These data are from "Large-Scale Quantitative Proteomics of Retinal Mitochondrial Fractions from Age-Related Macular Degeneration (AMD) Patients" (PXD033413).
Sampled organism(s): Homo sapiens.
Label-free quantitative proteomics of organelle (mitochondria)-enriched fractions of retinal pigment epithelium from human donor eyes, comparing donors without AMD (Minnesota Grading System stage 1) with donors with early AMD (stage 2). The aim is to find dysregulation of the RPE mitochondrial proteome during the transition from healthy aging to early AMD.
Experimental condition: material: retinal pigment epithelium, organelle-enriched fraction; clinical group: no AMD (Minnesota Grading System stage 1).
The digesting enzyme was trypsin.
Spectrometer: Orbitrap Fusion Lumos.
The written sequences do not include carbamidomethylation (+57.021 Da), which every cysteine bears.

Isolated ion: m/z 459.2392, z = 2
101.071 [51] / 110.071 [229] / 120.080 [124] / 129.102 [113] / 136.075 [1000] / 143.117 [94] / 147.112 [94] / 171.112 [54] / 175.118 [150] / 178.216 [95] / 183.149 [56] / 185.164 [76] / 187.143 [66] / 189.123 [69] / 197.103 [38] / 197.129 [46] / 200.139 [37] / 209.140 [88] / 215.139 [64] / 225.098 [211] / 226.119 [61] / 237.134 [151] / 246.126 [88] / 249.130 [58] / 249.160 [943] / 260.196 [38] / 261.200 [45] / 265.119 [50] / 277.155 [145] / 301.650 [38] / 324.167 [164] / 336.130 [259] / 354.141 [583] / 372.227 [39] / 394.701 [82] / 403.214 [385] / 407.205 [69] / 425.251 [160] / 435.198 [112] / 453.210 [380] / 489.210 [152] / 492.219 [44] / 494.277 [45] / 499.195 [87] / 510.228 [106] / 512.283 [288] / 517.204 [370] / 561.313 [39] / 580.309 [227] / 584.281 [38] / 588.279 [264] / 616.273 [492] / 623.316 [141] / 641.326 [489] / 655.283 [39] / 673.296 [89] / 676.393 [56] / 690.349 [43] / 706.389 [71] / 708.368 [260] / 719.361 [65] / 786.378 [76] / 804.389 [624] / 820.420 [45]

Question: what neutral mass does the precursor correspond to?
916.464 Da, calculated as (m/z − 1.00728) × 2.

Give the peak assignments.
189.123 (y2 +GI) | 425.251 (y4 +HV) | 512.283 (y5 +S) | 641.326 (y6 +E) | 804.389 (y7 +Y) | 277.155 (b2 +IY) | 786.378 (b7) | 171.112 (y2-H2O) | 494.277 (y5-H2O) | 623.316 (y6-H2O) | 249.160 (a2) | 324.167 (internal-SHV) | 336.130 (internal-ESH-H2O) | 354.141 (internal-ESH) | 453.210 (internal-ESHV) | 517.204 (internal-YESH) | 110.071 (H immonium) | 136.075 (Y immonium)

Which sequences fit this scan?
IYESHVGI, high, 99%

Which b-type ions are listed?
b2 and b7.